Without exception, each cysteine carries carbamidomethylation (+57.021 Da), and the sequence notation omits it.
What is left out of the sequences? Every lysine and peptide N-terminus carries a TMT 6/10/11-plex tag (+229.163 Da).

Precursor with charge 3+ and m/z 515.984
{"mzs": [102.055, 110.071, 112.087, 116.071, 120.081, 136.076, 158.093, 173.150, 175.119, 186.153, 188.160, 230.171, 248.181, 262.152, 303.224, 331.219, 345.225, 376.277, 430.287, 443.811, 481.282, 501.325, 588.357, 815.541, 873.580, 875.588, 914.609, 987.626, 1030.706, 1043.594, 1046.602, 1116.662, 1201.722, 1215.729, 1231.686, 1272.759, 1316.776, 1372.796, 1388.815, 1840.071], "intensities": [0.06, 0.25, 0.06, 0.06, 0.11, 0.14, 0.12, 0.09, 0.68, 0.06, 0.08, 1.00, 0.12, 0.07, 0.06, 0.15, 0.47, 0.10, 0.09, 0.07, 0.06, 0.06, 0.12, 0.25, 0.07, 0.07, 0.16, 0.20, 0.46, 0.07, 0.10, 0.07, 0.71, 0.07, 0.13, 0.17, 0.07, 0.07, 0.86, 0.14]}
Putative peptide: TVAEKVDAVR - very strong
Modifications: only the fixed ones | Calculated mass: 1544.9292 Da | Cleavages seen: 7 of 9 | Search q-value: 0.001 | Source protein: Lys-63-specific deubiquitinase BRCC36 (BRCC3, P46736) | Position in protein: 61-70 | Species: Homo sapiens | Residues the ladder does not order: E4-K5, V6-D7
Assigned peaks: 230.171 = whole tag, 1201.722 = b7, 175.119 = y1, 345.225 = y3, 987.626 = b5, 1272.759 = b8, 331.219 = b1, 158.093 = y1-NH3, 430.287 = b2, 1215.729 = y9, 1116.662 = y8, 112.087 = immonium R-NH3, 303.224 = a1, 501.325 = b3, 102.055 = immonium E

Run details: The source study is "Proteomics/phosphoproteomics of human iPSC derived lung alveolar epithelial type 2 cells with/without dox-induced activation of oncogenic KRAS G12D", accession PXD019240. Sample from Homo sapiens. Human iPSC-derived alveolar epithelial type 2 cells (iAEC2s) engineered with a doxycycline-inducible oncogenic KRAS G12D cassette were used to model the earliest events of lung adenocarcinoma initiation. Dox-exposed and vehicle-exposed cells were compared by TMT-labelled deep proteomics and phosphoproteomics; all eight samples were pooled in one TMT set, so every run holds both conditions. Conditions of this sample: strain: iPSC line with NKX2-1 GFP and SFTPC tdTomato reporters; material: iPSC-derived alveolar epithelial type 2 cells; genotype: doxycycline-inducible KRAS G12D in AAVS1; extract: whole proteome; tmt mix: doxycycline vs vehicle. The protease used was trypsin. Spectra from Q Exactive HF-X. Note that fragments of known charge are reported as if singly charged.